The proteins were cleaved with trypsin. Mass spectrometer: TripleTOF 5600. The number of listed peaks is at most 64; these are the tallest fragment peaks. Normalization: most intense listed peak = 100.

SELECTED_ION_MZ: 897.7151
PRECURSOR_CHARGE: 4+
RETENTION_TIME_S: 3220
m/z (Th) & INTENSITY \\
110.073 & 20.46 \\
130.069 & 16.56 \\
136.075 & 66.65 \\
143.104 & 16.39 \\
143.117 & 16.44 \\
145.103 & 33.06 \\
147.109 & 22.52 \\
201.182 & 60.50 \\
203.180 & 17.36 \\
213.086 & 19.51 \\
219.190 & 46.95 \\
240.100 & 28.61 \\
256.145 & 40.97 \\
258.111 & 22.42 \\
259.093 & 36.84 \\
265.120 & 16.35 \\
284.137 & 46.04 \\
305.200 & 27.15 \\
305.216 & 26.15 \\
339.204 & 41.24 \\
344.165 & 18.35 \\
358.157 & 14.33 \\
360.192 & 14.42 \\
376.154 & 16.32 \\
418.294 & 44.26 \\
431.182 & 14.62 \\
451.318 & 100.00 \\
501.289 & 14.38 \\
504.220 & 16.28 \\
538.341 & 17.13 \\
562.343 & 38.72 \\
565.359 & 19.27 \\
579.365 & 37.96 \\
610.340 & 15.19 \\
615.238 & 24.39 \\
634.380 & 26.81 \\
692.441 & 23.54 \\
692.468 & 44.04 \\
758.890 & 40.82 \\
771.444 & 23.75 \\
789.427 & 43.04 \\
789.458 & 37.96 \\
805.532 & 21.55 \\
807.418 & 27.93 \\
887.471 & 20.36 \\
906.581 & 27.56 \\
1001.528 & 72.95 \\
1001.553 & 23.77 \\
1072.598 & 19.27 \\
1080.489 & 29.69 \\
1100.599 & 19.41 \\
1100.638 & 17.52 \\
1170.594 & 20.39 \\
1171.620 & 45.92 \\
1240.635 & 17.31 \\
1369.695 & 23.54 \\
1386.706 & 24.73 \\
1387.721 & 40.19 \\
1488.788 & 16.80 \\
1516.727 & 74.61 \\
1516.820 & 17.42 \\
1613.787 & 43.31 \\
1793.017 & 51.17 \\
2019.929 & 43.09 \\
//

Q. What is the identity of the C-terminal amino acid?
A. The residue is lysine (K).

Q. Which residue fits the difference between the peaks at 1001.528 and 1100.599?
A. The match is valine (V): gap 99.071, residue mass 99.068.

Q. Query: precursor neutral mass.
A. That works out to 3586.831 Da: (m/z − 1.00728) × 4.

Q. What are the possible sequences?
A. {"[+304.2054]-IFSHPDVASEEPWYGIEQEYTLLQK[+304.2054]": "99%"}

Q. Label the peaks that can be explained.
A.
110.073 → immonium H
136.075 → immonium Y
213.086 → internal PD
256.145 → internal PW-CO
259.093 → internal EE
284.137 → internal PW
418.294 → b1+
451.318 → y1+
504.220 → internal PWYG
562.343 → y2-NH3+
565.359 → b2+
579.365 → y2+
634.380 → b3-H2O+
692.468 → y3+
758.890 → b11++
771.444 → b4-H2O+
789.458 → b4+
805.532 → y4+
807.418 → b12++
906.581 → y5+
1001.528 → b6+
1072.598 → a7+
1100.599 → b7+
1171.620 → b8+
1240.635 → b9-H2O+
1369.695 → b10-H2O+
1387.721 → b10+
1516.727 → b11+
1613.787 → b12+
2019.929 → b15+

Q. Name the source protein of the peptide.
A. Glutamine synthetase (Ahy_A05g022752, A0A445D1F4), residues 114 to 138; number of other genes with the same peptide: 2.

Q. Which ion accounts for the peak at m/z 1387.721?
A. What appears at m/z 1387.721 is b10+, namely the first 10 residues (IFSHPDVASE), charge 1+.

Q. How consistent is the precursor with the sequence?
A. The m/z calculates to 897.7184, so the error is -3.7 ppm.